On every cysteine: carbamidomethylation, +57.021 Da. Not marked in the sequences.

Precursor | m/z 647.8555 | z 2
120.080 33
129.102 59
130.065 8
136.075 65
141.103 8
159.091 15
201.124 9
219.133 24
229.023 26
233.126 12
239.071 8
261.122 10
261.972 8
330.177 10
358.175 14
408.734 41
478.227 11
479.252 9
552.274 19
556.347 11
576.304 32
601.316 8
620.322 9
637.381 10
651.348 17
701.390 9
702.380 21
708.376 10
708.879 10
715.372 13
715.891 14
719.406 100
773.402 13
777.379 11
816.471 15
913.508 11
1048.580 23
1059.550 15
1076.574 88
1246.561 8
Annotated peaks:
219.133,y2
479.252,y4
576.304,y5
556.347,b5
719.406,b6
816.471,b7
408.734,b7++
913.508,b8
1076.574,b9
201.124,y2-H2O
701.390,b6-H2O
702.380,b6-NH3
1059.550,b9-NH3
1048.580,a9
233.126,internal YP-CO
261.122,internal YP
358.175,internal YPP
478.227,internal TVNY
136.075,Y immonium
Candidate peptides: {"KITVNYPPYIS": "secure, 99%"}
PTMs: none | Theoretical neutral mass: 1293.6969 Da | Matched intensity: 62% | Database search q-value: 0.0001 | Organism: Homo sapiens | Precursor neutral mass: 1293.696 Da | Residues the ladder does not order: K1-N5, I10-S11

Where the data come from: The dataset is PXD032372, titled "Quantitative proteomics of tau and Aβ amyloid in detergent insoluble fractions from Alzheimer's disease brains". The material is from Homo sapiens. Conditions of this sample: material: frontal cortex; clinical group: Alzheimer's disease. The enzyme used for digestion was Lys-N. The measurements used Orbitrap Eclipse as the mass spectrometer and HCD for fragmentation.